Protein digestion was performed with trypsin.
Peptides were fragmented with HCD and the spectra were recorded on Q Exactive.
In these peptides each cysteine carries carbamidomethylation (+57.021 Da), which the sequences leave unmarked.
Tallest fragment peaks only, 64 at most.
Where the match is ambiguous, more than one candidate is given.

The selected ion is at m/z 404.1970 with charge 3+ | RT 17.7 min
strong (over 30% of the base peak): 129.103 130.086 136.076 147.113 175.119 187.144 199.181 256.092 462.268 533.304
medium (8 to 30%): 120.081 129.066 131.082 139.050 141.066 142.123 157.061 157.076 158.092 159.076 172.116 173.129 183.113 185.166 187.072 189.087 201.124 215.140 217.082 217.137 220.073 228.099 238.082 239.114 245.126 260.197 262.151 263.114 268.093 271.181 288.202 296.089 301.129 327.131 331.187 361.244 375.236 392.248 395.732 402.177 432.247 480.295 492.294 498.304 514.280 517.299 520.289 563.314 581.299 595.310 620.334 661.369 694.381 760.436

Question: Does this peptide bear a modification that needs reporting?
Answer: Yes. Mods: oxidation on M1.

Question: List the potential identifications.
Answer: M[+15.9949]SSEVYHTLK
Reliability: secure

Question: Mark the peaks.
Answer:
- y(1), 147.113
- y(2), 260.197
- y(3), 361.244
- y(4), 498.304
- y(5), 661.369
- y(5)^2, 331.187
- y(6), 760.436
- y(1)-H2O, 129.103
- y(1)-NH3, 130.086
- y(4)-H2O, 480.295
- int YHT, 402.177
- imm Y, 136.076

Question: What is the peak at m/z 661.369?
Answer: m/z: 661.369 | Ion: y(5) | Description: the last 5 residues (YHTLK), charge 1+

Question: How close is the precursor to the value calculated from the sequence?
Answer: The mass error is -0.7 ppm, as the calculated m/z is 404.1973.